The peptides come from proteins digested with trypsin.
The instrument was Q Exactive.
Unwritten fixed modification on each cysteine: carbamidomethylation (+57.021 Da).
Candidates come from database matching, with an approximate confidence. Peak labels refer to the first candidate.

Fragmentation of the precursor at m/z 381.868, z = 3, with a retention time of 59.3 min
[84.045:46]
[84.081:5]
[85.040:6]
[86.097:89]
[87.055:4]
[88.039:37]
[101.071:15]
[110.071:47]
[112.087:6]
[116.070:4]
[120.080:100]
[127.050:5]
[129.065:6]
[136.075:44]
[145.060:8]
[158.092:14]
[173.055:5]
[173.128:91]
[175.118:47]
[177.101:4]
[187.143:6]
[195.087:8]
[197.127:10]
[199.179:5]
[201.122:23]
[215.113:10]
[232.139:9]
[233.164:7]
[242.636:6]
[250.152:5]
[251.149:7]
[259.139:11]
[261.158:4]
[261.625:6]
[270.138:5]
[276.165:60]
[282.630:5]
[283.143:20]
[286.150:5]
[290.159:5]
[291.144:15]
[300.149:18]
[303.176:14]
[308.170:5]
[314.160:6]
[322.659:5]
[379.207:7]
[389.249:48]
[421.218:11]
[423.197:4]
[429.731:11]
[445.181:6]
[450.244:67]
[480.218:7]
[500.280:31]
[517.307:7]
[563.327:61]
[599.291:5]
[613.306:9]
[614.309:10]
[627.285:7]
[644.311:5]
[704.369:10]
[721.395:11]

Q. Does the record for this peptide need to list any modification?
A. No.

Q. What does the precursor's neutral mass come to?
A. The m/z less the proton mass (1.00728), all multiplied by 3, is 1142.582 Da.

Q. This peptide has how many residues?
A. 10 residues in total.

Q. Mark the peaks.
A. 175.118 y1 +R; 276.165 y2 +T; 389.249 y3 +I; 517.307 y4 +Q; 721.395 y6 +GF; 429.731 y7²⁺ +H; 173.055 b2 +DG; 423.197 b4 +LH; 480.218 b5 +G; 627.285 b6 +F; 158.092 y1-NH3; 259.139 y2-NH3; 500.280 y4-NH3; 250.152 y4-H2O²⁺; 704.369 y6-NH3; 421.218 y7-NH3²⁺; 88.039 a1; 145.060 a2; 599.291 a6; 195.087 int. HG; 251.149 int. LH; 308.170 int. GLH; 84.045 Q-NH3 immonium; 86.097 L/I immonium; 101.071 Q immonium; 110.071 H immonium; 112.087 R-NH3 immonium; 120.080 F immonium

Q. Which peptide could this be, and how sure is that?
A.
1. DGLHGFQITR: 99%

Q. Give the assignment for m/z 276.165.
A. At m/z 276.165: y2, corresponding to the last 2 residues (TR), charge 1+.

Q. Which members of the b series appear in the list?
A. b2, b4, b5 and b6.

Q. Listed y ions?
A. y1, y2, y3, y4, y6 and y7.